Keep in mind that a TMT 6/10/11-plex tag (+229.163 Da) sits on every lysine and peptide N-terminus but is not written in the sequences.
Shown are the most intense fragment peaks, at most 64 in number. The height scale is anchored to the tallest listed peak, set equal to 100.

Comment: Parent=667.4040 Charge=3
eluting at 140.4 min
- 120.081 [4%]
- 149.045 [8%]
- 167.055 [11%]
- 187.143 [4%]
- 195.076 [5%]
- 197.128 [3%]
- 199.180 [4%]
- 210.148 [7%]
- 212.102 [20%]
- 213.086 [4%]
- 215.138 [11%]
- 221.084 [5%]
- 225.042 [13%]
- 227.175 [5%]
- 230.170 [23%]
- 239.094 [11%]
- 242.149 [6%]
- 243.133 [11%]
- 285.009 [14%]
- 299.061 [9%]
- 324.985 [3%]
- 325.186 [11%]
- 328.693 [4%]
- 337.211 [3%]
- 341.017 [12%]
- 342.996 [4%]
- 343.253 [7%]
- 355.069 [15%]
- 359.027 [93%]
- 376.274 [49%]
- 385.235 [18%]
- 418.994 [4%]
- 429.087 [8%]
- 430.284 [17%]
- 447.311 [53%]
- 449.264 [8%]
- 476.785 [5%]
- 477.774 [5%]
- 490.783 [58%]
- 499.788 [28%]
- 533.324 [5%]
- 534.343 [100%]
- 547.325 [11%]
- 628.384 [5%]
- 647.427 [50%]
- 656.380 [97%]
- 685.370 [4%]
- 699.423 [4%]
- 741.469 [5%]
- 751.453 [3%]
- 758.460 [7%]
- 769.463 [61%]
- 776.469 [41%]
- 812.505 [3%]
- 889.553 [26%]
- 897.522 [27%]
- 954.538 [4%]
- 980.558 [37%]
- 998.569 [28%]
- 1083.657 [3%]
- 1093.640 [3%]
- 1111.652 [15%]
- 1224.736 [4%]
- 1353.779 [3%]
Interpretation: LSPELQTLLEISAK (firm, 99%)
Modified residues: only the fixed ones
Chemical formula: C85[13C]8H160N18[15N]2O27
Calculated monoisotopic mass: 1999.1971 Da
Share of listed intensity explained: 63%
Cleavages seen: 12 of 13
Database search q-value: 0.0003
Protein match: Obelus (obe, Q9VF56)
Organism: Drosophila melanogaster
Observed mass: 1999.190 Da
Interpreted peaks: TL-CO internal at 187.14; TL-H2O internal at 197.13; LL-CO internal at 199.18; TL internal at 215.14; LL internal at 227.18; intact tag at 230.17; LQ internal at 242.15; EL internal at 243.13; b1 at 343.25; y1 at 376.27; b2 at 430.28; y2 at 447.31; y3 at 534.34; a4 at 628.38; y4 at 647.43; b4 at 656.38; a5 at 741.47; b5-H2O at 751.45; y5-H2O at 758.46; b5 at 769.46; y5 at 776.47; y6 at 889.55; b6 at 897.52; b7-H2O at 980.56; b7 at 998.57; a8 at 1083.66; b8-H2O at 1093.64; b8 at 1111.65; b9 at 1224.74; b10 at 1353.78

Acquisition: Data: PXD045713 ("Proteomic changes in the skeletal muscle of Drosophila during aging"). The analysed material came from Drosophila melanogaster. Conditions of this sample: run type: fraction series; strain: w1118; material: thorax (skeletal muscle), male; mixed conditions: age 1 week and 8 weeks; fraction: 4. Digestion protease: trypsin. Mass spectrometer: Orbitrap Fusion. Fragmentation method: HCD.